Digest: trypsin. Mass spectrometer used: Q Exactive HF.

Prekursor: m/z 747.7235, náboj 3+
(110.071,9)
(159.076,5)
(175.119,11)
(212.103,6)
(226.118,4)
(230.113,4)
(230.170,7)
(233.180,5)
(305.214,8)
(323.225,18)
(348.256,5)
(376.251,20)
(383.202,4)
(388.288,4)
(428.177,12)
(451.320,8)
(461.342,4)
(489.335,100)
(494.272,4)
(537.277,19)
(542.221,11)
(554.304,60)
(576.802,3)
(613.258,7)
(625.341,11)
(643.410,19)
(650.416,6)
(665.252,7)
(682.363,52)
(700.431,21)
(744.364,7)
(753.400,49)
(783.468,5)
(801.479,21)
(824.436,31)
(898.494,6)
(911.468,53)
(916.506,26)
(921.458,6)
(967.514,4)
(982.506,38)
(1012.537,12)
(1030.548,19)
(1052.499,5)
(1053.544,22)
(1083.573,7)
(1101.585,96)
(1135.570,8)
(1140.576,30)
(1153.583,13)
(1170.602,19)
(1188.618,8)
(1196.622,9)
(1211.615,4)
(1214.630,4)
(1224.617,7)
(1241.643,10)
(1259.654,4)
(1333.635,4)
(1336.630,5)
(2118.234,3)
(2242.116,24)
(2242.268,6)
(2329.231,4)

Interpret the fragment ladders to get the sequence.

Taking the precursor at m/z 747.7235 with its charge of 3+, we get a neutral mass of 2240.149 Da.

y series, read from the C-terminus, beginning at water plus a proton (19.018):
y1 175.119: +156.101 = R
y? 554.304: +379.185 = a gap that this step does not resolve
y? 625.341: +71.037 = A
y? 682.363: +57.022 = G
y? 753.400: +71.037 = A
y? 824.436: +71.036 = A
y? 911.468: +87.032 = S
y? 982.506: +71.038 = A
y? 1053.544: +71.038 = A
y? 1140.576: +87.032 = S
y? 1211.615: +71.039 = A
Going from the last y ion to the whole peptide (MH+): 1029.54 = a gap that this step does not resolve

For the b series, read from the N-terminus and start from a proton (1.007):
b1 376.251: +375.244 = A with the terminal +304.21
b2 489.335: +113.084 = L/I
b4 643.410: +154.075 = perhaps G + P (order unknown)
b5 700.431: +57.021 = G
b6 801.479: +101.048 = T
b7 916.506: +115.027 = D
b8 1030.548: +114.042 = N
b9 1101.585: +71.037 = A
b10 1188.618: +87.033 = S
b11 1259.654: +71.036 = A

These steps get as far as (+304.21)-AL[154.075]GTDNASAASAAGA[379.185]R, leaving the gaps open. Leu and Ile weigh the same, so both are written L.

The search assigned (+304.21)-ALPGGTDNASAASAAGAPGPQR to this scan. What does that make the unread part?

154.075: PG, 154.074 by calculation
379.185: PGPQ, 379.186 by calculation
Its calculated mass is 2240.147 Da, and the precursor gives 2240.149.

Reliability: 0.99
Peak identities:
  175.12 y1
  554.30 y5
  625.34 y6
  682.36 y7
  753.40 y8
  824.44 y9
  911.47 y10
  982.51 y11
  1053.54 y12
  1140.58 y13
  1211.62 y14
  376.25 b1
  489.34 b2
  643.41 b4
  700.43 b5
  801.48 b6
  916.51 b7
  1030.55 b8
  1101.59 b9
  1188.62 b10
  1259.65 b11
  383.20 y3-NH3
  537.28 y5-NH3
  783.47 b6-H2O
  898.49 b7-H2O
  1012.54 b8-H2O
  1083.57 b9-H2O
  1170.60 b10-H2O
  1241.64 b11-H2O
  348.26 a1
  461.34 a2
  159.08 GT internal
  212.10 PGG internal
  226.12 PQ internal
  230.11 ASA internal
  428.18 PGGTD internal
  542.22 PGGTDN internal
  305.21 tag ion